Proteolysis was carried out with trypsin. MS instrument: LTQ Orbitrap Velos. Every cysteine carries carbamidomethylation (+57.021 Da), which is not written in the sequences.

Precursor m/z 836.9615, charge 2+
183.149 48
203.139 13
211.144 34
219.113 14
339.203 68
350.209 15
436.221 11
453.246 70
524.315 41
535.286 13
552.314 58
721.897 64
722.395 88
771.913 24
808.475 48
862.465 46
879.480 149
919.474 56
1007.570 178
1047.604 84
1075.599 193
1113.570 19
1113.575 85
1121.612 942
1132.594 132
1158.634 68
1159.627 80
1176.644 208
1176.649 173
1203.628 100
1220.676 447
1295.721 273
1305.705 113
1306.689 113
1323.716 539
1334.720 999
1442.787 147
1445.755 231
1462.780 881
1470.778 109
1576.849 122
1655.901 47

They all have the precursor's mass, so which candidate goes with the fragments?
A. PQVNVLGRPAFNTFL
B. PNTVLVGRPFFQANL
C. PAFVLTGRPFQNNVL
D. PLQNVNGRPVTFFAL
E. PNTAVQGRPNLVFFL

Option D.

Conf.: very strong, 99%
Assigned peaks:
  1334.72 y12
  1121.61 y10
  1462.78 y13
  1323.72 b12
  1220.68 y11
  1295.72 a12
  1445.76 y13-NH3
  1075.60 b10
  1007.57 y9
  1176.65 b11
  879.48 b8
  1442.79 a13
  1305.71 b12-H2O
  1306.69 b12-NH3
  1470.78 b13
  1047.60 a10
  1159.63 b11-NH3
  453.25 b4
  1158.63 b11-H2O
  339.20 b3
  552.31 b5
  183.15 a2
  211.14 b2
  350.21 y3
  219.11 FA internal
  203.14 y2
  535.29 b5-NH3
  436.22 b4-NH3